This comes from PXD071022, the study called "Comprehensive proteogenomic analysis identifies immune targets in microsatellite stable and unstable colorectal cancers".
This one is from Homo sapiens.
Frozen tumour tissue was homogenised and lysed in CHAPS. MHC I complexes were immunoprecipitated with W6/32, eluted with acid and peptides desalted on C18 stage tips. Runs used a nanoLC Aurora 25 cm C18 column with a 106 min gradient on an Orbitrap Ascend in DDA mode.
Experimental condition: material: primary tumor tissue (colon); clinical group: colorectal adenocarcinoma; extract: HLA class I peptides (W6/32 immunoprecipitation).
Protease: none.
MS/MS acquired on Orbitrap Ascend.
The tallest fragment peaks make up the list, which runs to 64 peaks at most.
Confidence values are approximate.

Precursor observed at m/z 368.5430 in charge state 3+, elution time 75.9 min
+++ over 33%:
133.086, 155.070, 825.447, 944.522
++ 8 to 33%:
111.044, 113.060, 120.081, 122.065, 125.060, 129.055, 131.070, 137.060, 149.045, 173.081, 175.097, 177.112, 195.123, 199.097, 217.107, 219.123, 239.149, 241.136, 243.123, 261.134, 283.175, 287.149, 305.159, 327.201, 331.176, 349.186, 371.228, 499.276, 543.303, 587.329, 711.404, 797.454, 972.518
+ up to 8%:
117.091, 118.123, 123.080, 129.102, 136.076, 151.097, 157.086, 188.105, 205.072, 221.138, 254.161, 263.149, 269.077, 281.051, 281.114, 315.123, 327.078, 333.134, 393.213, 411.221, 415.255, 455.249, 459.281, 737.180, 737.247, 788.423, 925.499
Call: RPPGFRNFL
Match confidence: highly likely
Modifications: none; Mass error: +3.2 ppm; Matched intensity: 16%; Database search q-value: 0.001; Protein: Integrin beta-like protein 1 (ITGBL1, O95965); Protein's organism: Homo sapiens; Residues whose order the peaks leave open: R1-P2, P3-R6
Fragment annotation:
F immonium	120.081
b2	254.161
y3	393.213
b6	711.404
a7	797.454
b7	825.447
a8	944.522
b8	972.518